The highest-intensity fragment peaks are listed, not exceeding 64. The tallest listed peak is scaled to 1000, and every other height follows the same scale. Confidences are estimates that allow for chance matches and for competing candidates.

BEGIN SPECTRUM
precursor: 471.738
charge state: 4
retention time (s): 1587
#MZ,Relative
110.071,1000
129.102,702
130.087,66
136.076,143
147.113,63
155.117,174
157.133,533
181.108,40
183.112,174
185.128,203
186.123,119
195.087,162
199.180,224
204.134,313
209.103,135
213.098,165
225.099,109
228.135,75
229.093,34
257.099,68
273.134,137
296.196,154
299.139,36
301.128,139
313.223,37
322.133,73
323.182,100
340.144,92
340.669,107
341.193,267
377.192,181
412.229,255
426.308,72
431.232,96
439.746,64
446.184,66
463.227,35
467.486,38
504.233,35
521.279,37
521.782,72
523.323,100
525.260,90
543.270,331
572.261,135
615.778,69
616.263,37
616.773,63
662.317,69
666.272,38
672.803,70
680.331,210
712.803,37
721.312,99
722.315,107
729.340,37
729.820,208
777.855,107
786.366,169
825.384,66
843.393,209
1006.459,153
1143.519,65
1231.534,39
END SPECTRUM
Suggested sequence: KALLNNSHYYHMAHGK
Probability: 99%
Not ruled out: none
PTMs: none
Calculated monoisotopic mass: 1882.9261 Da
Intensity explained: 81%
Precursor neutral mass: 1882.923 Da
Order taken from the database: K1-L3
Annotation: 147.113 (y1 +K), 204.134 (y2 +G), 341.193 (y3 +H), 412.229 (y4 +A), 543.270 (y5 +M), 680.331 (y6 +H), 340.669 (y6^2+), 843.393 (y7 +Y), 1006.459 (y8 +Y), 1143.519 (y9 +H), 572.261 (y9^2+), 615.778 (y10^2+ +S), 672.803 (y11^2+ +N), 729.820 (y12^2+ +N), 786.366 (y13^2+ +L), 313.223 (b3 +KAL), 426.308 (b4 +L), 439.746 (b8^2+), 521.279 (b9^2+ +Y), 129.102 (y1-18), 130.087 (y1-17), 186.123 (y2-18), 323.182 (y3-18), 721.312 (y12-17^2+), 777.855 (y13-17^2+), 183.112 (b2-17), 296.196 (b3-17), 523.323 (b5-17), 431.232 (b8-17^2+), 467.486 (prec-17^4+), 157.133 (int AL-28), 181.108 (int AH-28), 185.128 (int AL), 195.087 (int HG), 209.103 (int AH), 225.099 (int SH), 228.135 (int LN), 229.093 (int NN), 273.134 (int HY-28), 301.128 (int HY), 340.144 (int HMA), 110.071 (Imm-H), 136.076 (Imm-Y)

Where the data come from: This sample is of Homo sapiens origin. The fragments were produced by HCD.